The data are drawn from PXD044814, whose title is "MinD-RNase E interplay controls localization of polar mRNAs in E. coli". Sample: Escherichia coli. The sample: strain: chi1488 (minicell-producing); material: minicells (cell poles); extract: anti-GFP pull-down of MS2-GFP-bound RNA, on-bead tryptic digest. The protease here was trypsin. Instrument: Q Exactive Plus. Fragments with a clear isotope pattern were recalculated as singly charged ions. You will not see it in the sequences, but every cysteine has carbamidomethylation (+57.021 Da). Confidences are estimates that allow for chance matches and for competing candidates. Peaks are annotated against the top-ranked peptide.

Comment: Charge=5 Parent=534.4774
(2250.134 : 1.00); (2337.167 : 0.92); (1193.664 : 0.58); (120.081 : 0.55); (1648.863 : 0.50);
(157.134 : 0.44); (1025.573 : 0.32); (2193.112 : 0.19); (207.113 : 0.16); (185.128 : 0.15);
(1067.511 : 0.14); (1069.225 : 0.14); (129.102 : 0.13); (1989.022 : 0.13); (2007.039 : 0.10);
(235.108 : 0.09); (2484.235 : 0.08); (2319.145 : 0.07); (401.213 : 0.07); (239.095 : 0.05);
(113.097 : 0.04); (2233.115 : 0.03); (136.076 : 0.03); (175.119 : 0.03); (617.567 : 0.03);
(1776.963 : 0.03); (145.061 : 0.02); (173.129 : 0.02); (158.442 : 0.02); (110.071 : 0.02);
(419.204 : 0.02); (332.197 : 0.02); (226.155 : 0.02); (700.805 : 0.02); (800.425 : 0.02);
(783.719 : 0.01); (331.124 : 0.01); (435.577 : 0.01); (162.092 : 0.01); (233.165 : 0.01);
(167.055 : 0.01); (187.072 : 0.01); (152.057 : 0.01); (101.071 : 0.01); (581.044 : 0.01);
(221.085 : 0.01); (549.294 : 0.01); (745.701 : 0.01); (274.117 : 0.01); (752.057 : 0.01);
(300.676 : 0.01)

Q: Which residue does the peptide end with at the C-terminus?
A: R (arginine).

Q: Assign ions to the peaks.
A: 175.119 [y1 +R] | 401.213 [y3 +PE] | 300.676 [y5++ +AK] | 800.425 [y7 +AE] | 1025.573 [y9 +PK] | 1193.664 [y11 +PA] | 1648.863 [y15] | 1776.963 [y16 +K] | 2007.039 [y18 +ET] | 2193.112 [y20 +GE] | 2250.134 [y21 +G] | 2337.167 [y22 +S] | 2484.235 [y23 +F] | 185.128 [b2 +AL] | 332.197 [b3 +F] | 1989.022 [y18-H2O] | 2233.115 [y21-NH3] | 2319.145 [y22-H2O] | 157.134 [a2] | 145.061 [internal-SG] | 187.072 [internal-GE] | 207.113 [internal-FS-CO] | 226.155 [internal-KP] | 235.108 [internal-FS] | 331.124 [internal-SGGE] | 101.071 [imm(Q)] | 120.081 [imm(F)]

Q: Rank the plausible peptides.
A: ALFSGGEETKPTEQPAPKAEAKPER
ID confidence: 0.99

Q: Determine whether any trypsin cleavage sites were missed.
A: Cleavage was missed after K18, for a total of 1.

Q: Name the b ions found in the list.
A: b2 and b3.

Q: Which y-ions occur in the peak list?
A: y1, y3, y5, y7, y9, y11, y15, y16, y18, y20, y21, y22 and y23.